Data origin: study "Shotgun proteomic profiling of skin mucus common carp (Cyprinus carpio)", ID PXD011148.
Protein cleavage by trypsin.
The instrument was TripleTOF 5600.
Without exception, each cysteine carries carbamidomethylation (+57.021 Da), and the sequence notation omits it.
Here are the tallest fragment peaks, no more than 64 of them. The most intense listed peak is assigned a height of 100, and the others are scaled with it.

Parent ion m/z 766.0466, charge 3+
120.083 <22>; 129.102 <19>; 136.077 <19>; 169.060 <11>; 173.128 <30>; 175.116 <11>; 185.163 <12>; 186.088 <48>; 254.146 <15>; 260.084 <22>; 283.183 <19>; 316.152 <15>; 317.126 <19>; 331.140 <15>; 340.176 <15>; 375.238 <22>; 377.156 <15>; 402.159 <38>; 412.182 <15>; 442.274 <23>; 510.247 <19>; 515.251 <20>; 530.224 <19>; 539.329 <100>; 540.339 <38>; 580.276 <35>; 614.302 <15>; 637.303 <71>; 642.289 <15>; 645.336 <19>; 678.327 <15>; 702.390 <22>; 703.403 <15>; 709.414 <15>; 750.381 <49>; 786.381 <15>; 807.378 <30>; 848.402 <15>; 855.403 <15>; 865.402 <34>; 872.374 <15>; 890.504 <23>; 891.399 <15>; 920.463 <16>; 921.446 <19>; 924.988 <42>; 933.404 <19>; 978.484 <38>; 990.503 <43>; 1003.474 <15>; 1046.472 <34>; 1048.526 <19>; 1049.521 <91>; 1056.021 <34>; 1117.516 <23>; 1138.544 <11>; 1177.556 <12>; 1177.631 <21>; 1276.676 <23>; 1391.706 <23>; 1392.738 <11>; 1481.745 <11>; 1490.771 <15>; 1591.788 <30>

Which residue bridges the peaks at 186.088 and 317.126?
The two peaks differ by 131.038; this matches methionine (M), residue mass 131.040.

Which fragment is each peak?
mz,ion
175.116,y1
375.238,y3
807.378,y7
920.463,y8
1049.521,y9
1276.676,y11
1391.706,y12
1490.771,y13
1591.788,y14
924.988,y17 2+
990.503,y18 2+
1056.021,y19 2+
186.088,b2
317.126,b3
169.060,b2-NH3
316.152,int(TVD)

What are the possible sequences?
GQMMGTVTVDVKEIESTDLSR
Match probability: 99%

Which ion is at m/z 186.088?
The peak at m/z 186.088 is b2: the first 2 residues (GQ), charge 1+.